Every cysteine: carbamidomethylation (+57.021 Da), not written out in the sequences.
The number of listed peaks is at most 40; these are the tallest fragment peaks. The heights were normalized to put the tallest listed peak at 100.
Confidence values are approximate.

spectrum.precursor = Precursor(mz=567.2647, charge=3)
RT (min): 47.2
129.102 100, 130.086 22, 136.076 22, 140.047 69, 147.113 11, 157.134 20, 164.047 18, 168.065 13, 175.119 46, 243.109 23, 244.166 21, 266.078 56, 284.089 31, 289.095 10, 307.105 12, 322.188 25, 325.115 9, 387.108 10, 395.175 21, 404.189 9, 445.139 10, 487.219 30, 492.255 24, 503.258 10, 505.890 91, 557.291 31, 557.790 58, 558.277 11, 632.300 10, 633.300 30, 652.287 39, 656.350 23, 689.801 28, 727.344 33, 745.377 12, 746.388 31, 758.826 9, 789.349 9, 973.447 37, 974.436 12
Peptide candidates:
  ALHGGQYPSHCGPYR: good
Modifications: only the fixed ones; Elemental formula: C74H106N24O21S; Calculated monoisotopic mass: 1698.7685 Da; Backbone bonds with an ion: 7 of 14; Source protein: Phosphoglucomutase-2 (NEMVEDRAFT_v1g163252, A7RVP4); Residues: 495-509; Residues the ladder does not order: A1-L2, G4-Y7, P8-S9, G12-Y14
Ion assignments:
- imm. Y, 136.076
- a2, 157.134
- y1, 175.119
- GGQ internal, 243.109
- b3, 322.188
- y6²⁺, 395.175
- b8-NH3²⁺, 404.189
- y8²⁺, 487.219
- y4, 492.255
- y13³⁺, 505.890
- y5, 652.287
- y12²⁺, 689.801
- b7, 727.344
- y6, 789.349

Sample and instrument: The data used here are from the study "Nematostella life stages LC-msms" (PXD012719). Organism: Nematostella vectensis. For digestion, trypsin was used. Tandem mass spectra were obtained on Q Exactive by means of HCD fragmentation.